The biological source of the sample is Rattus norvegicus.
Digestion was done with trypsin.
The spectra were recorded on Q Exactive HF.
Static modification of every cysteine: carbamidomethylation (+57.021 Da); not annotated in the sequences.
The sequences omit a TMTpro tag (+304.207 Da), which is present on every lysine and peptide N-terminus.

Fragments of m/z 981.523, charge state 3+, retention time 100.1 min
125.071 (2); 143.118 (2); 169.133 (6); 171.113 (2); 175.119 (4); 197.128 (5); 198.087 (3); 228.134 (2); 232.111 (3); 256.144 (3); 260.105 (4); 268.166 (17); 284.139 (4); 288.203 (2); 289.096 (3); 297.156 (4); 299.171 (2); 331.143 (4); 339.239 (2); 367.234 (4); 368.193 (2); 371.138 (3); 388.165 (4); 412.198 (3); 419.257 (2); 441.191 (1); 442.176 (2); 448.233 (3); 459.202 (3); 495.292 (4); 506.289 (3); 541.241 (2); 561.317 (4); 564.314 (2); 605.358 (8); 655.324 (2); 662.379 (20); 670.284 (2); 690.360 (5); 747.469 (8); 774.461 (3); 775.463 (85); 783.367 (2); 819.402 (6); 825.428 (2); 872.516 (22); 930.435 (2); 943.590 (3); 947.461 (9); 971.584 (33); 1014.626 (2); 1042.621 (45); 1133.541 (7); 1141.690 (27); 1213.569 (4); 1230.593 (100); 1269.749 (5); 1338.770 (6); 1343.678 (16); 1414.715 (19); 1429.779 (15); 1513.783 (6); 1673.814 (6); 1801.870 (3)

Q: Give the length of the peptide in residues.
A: It has 23 residues.

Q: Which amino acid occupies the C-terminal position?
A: That is arginine (R).

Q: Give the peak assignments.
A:
- 175.119: y(1) +R
- 288.203: y(2) +L
- 448.233: y(3) +C
- 561.317: y(4) +L
- 690.360: y(5) +E
- 819.402: y(6) +E
- 947.461: y(7) +Q
- 1133.541: y(8) +W
- 1230.593: y(9) +P
- 1343.678: y(10) +L
- 1414.715: y(11) +A
- 1513.783: y(12) +V
- 1673.814: y(13) +C
- 1801.870: y(14) +Q
- 419.257: b(1) +N
- 506.289: b(2) +S
- 605.358: b(3) +V
- 662.379: b(4) +G
- 775.463: b(5) +L
- 872.516: b(6) +P
- 971.584: b(7) +V
- 1042.621: b(8) +A
- 1141.690: b(9) +V
- 1269.749: b(10) +Q
- 1429.779: b(11) +C
- 930.435: y(7)-NH3
- 1213.569: y(9)-NH3
- 747.469: a(5)
- 943.590: a(7)
- 1014.626: a(8)
- 143.118: internal-GL-CO
- 169.133: internal-PV-CO
- 171.113: internal-GL
- 197.128: internal-PV
- 228.134: internal-VQ
- 232.111: internal-CV-CO
- 256.144: internal-PW-CO
- 260.105: internal-CV
- 268.166: internal-GLP
- 284.139: internal-PW
- 289.096: internal-QC
- 299.171: internal-AVQ
- 331.143: internal-CVA
- 367.234: internal-VGLP
- 388.165: internal-VQC
- 412.198: internal-PWQ
- 459.202: internal-AVQC
- 495.292: internal-PVAVQ
- 541.241: internal-PWQE
- 655.324: internal-PVAVQC
- 670.284: internal-PWQEE
- 783.367: internal-PWQEEL

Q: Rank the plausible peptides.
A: NSVGLPVAVQCVALPWQEELCLR
Estimated probability: 0.99

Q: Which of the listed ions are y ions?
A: y1, y2, y3, y4, y5, y6, y7, y8, y9, y10, y11, y12, y13 and y14.

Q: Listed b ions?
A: b1, b2, b3, b4, b5, b6, b7, b8, b9, b10 and b11.